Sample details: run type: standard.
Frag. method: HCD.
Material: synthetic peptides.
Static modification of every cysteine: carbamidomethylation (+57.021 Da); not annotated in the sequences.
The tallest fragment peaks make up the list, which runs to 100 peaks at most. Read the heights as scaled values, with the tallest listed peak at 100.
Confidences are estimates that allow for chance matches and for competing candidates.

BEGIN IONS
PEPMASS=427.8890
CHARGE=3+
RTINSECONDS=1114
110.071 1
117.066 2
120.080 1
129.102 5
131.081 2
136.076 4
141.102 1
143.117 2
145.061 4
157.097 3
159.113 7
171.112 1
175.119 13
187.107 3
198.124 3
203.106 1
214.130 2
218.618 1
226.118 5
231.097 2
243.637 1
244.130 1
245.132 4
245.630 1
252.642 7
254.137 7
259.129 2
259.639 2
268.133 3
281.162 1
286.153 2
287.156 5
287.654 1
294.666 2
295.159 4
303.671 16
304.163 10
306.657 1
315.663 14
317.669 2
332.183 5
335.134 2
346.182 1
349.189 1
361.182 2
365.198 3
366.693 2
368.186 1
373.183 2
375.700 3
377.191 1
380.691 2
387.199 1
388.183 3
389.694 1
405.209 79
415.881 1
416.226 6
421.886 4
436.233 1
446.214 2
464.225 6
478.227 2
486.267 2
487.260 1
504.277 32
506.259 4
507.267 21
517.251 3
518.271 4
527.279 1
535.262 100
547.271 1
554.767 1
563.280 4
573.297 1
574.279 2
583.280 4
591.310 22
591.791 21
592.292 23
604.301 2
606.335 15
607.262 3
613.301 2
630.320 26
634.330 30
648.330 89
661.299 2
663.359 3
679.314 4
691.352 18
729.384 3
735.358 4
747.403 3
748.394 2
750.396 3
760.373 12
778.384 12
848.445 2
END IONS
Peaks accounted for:
ion	m/z
b5+	535.26
y6+	648.33
y3+	405.21
y4+	504.28
b6+	634.33
y6-H2O+	630.32
y5+	591.31
a5+	507.27
b7+	691.35
a6+	606.34
y6-H2O++	315.66
y1+	175.12
b8+	778.38
b8-H2O+	760.37
y2+	304.16
y4++	252.64
int SV-CO	159.11
b4+	464.23
int VG-CO	129.10
y5-H2O++	287.16
prec-H2O+++	421.89
Y immonium	136.08
int GS	145.06
b5++	268.13
y7+	747.40
y7-H2O++	365.20
y7-H2O+	729.38
int SV	187.11
y3-NH3+	388.18
b5-H2O+	517.25
int VG	157.10
a7+	663.36
y2-H2O+	286.15
int GS-CO	117.07
b6++	317.67
b5-H2O++	259.13
y5-NH3+	574.28
b4-H2O+	446.21
int AV-CO	143.12
y4-H2O+	486.27
y11-NH3++	604.30
int TE	231.10
b8-H2O++	380.69
b2+	214.13
y3++	203.11
b8++	389.69
y5-H2O+	573.30
y4-H2O++	243.64
y3-H2O+	387.20
b3+	377.19
y4-NH3++	244.13
int AV	171.11
b7++	346.18
a4+	436.23
Ranking:
  GRYSAVGSVTER: very high
Calculated monoisotopic mass: 1280.6473 Da
Precursor mass error: -1.7 ppm
Share of listed intensity explained: 78%
Bond coverage: 10 of 11
Measured neutral mass: 1280.645 Da